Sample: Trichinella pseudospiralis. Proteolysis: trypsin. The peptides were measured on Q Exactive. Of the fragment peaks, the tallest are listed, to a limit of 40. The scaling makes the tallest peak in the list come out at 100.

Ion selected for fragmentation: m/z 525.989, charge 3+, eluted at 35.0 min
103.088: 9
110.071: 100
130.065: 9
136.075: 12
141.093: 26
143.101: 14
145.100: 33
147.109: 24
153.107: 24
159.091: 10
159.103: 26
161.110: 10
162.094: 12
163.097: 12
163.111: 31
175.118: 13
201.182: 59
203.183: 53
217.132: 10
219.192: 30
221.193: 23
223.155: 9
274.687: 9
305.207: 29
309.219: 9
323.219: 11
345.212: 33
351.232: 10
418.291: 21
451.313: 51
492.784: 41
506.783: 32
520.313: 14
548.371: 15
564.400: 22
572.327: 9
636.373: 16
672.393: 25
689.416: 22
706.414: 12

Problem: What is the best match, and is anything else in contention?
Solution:
#1 (itraq8)-IRDWHLK(itraq8)	probable, 95%

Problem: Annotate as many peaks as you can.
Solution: imm. H at 110.071, imm. W at 159.091, whole tag at 305.207, b3^2 at 345.212, y3^2 at 351.232, b1 at 418.291, y1 at 451.313, y5-18^2 at 492.784, b5^2 at 506.783, precursor-17^3 at 520.313, y2 at 564.400, b3-17 at 672.393, b3 at 689.416

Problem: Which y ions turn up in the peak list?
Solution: y1, y2 and y3.

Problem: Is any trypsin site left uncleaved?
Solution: 1, C-terminal to R2.

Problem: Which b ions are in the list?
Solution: b1, b3 and b5.

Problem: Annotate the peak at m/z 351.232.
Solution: mz=351.232; ion=y3^2; description=the last 3 residues (HLK), charge 2+